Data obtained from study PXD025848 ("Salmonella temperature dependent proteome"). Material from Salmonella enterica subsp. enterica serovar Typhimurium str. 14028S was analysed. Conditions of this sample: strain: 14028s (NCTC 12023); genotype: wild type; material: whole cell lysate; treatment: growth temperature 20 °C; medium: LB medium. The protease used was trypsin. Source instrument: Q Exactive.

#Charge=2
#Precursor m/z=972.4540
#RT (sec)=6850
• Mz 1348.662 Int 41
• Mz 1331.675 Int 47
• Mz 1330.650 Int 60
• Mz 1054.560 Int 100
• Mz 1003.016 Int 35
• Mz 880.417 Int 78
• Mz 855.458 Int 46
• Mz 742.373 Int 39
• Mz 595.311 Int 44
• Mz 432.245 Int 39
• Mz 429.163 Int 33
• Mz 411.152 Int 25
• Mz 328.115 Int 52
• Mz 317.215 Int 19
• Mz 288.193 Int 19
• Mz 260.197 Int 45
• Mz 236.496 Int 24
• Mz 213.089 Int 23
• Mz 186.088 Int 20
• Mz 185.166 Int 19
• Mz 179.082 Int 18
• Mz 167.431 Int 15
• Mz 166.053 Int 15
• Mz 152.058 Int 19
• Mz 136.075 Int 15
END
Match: ANPDDTFEAQLFYGDLK
Est. probability: 0.99
Also possible: nothing close
PTMs: none
Calculated monoisotopic mass: 1942.8949 Da
Share of listed intensity explained: 58%
Order not fixed by the main ion series: A1-N2, P3-T6, F7-E8, A9-Q10, G14-D15, L16-K17
Matched peaks:
136.075	immonium Y
186.088	b2
213.089	internal PD
260.197	y2
328.115	internal PDD
429.163	internal PDDT
432.245	y4
595.311	y5
742.373	y6
855.458	y7
1054.560	y9
1330.650	y11